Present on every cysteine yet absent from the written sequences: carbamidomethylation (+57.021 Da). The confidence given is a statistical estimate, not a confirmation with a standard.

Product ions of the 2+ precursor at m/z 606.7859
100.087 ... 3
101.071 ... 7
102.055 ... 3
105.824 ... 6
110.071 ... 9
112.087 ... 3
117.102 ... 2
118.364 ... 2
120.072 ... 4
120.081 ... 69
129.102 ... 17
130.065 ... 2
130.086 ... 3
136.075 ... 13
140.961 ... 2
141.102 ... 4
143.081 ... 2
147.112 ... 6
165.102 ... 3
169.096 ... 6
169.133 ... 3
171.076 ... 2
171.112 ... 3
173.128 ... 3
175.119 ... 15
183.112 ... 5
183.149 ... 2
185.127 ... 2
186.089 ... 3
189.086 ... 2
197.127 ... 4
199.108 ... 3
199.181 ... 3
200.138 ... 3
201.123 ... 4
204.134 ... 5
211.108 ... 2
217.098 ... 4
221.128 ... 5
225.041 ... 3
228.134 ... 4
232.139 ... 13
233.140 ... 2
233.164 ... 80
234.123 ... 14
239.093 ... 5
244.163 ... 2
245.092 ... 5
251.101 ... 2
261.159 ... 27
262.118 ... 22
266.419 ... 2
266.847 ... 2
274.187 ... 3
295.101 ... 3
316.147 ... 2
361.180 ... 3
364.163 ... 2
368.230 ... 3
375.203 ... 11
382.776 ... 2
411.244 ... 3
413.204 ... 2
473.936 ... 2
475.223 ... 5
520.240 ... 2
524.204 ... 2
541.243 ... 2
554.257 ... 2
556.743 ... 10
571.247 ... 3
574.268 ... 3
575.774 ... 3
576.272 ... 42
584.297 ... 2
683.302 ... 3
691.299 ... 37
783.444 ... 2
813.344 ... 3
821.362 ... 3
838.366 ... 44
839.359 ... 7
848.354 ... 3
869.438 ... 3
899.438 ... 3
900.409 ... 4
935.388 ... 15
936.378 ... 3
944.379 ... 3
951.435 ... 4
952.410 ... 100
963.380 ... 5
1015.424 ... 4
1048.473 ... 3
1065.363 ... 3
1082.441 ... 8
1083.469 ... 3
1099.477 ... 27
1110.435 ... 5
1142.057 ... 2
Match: IFNFDTNEGR [99%]
Chemical formula: C53H77N15O18 | Theoretical neutral mass: 1211.5571 Da
Marked peaks:
m/z 102.055: E immonium
m/z 112.087: R-17 immonium
m/z 120.081: F immonium
m/z 175.119: y1
m/z 232.139: y2
m/z 233.164: a2
m/z 234.123: int(FN-28)
m/z 261.159: b2
m/z 262.118: int(FN)
m/z 361.180: y3
m/z 375.203: b3
m/z 475.223: y4
m/z 576.272: y5
m/z 691.299: y6
m/z 838.366: y7
m/z 935.388: y8-17
m/z 952.410: y8
m/z 1082.441: y9-17
m/z 1099.477: y9

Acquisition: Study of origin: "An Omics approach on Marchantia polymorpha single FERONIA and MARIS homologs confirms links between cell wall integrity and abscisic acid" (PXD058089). Biological source: Marchantia polymorpha. Enzyme used for proteolysis: trypsin. The instrument in this experiment was Q Exactive Plus; ions were fragmented by HCD.